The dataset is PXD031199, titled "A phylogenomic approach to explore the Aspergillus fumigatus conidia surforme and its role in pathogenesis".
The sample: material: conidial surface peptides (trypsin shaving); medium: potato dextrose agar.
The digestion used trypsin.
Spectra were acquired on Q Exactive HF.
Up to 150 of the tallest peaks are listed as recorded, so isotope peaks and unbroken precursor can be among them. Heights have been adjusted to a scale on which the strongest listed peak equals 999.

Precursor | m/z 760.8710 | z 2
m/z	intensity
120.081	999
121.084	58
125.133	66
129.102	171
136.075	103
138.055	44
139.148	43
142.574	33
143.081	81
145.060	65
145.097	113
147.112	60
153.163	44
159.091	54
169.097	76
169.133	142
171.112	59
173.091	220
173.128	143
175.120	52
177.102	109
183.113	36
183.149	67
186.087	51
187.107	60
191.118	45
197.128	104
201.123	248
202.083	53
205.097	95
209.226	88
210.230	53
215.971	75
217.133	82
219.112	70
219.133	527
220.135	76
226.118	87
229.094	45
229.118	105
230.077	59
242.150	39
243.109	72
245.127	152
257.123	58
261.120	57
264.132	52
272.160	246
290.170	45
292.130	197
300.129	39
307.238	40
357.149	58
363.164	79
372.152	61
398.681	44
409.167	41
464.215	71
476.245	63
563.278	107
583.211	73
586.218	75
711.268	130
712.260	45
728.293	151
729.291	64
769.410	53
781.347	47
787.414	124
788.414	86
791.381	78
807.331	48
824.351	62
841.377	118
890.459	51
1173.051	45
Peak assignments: y2 +TV 219.133, y3 +A 290.170, b2 +AA 143.081, b3 +N 257.123, b4 +D 372.152, b8 728.293, b9 +I 841.377, y2-18 201.123, y3-18 272.160, y5-18 476.245, y6-18 563.278, b7-17 583.211, b8-17 711.268, b9-17 824.351, int(SG) 145.060, int(AT-28) 145.097, int(VS-18) 169.097, int(AT) 173.091, int(GF-28) 177.102, int(AN) 186.087, int(VS) 187.107, int(FA-28) 191.118, int(ND-28) 202.083, int(GF) 205.097, int(FA) 219.112, int(GGN) 229.094, int(ND) 230.077, int(QI) 242.150, int(NQ) 243.109, int(SGF) 292.130, int(GNQ) 300.129, int(GGNQ) 357.149, int(SGFA) 363.164, imm F 120.081, imm F M+1 121.084, y2 M+1 220.135, b8 M+1 729.291
Ranking:
1. AANDGGNQIVSGFATV | 90%
PTMs: none | Chemical formula: C64H101N19O24 | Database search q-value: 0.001 | Specificity: one end was not made by the enzyme | Order not shown by the fragments: G5-Q8, V10-F13, T15-V16